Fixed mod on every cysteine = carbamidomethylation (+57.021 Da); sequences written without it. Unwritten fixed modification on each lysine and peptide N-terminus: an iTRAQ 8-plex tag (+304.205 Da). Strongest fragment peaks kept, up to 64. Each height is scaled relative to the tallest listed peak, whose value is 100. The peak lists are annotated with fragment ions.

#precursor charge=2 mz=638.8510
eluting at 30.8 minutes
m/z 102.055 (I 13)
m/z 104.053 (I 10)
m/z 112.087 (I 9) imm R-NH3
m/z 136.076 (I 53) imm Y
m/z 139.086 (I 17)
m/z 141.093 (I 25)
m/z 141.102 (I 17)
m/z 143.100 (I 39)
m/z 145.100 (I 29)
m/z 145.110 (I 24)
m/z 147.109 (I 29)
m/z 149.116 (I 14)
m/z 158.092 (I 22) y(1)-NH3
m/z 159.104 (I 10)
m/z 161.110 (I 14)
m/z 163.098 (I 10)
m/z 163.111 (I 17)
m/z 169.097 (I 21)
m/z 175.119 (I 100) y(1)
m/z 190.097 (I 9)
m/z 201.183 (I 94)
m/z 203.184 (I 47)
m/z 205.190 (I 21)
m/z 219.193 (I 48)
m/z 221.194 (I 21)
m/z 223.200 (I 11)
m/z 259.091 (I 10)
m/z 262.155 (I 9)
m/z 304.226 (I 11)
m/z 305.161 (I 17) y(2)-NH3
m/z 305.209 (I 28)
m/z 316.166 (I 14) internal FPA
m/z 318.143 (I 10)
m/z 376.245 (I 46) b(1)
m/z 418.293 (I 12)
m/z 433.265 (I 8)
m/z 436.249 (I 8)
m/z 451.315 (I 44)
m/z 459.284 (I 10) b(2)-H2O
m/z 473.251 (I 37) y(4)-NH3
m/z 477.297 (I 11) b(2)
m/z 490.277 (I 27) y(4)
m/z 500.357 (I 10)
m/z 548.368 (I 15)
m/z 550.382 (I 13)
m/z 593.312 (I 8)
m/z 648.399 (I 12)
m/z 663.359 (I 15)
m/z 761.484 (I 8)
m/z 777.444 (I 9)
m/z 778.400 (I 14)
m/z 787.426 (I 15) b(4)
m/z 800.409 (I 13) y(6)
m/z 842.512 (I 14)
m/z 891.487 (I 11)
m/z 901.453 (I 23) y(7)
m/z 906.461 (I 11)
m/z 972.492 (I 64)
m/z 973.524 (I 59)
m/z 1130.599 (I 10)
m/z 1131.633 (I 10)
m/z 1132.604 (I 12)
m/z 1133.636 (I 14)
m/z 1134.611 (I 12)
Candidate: ATYFPAFR [95%]
Explained intensity: 28%
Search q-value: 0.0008
Species: Microcystis aeruginosa
Measured neutral mass: 1275.687 Da
Order taken from the database: Y3-F4, P5-F7

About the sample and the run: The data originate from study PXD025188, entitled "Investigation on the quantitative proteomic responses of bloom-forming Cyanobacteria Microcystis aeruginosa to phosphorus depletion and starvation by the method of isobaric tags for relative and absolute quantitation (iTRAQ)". The sample originates from Microcystis aeruginosa. Experimental condition: strain: FACHB-905; material: cells; medium: BG-11 with varied phosphorus; time: 7 days; mixed conditions: phosphorus 5.4 mg/L (2 replicates), 0.054 mg/L (3 replicates), 0 mg/L (3 replicates); fraction: SCX fraction 5. The proteins underwent trypsin digestion. MS/MS on Q Exactive HF, fragmentation by HCD.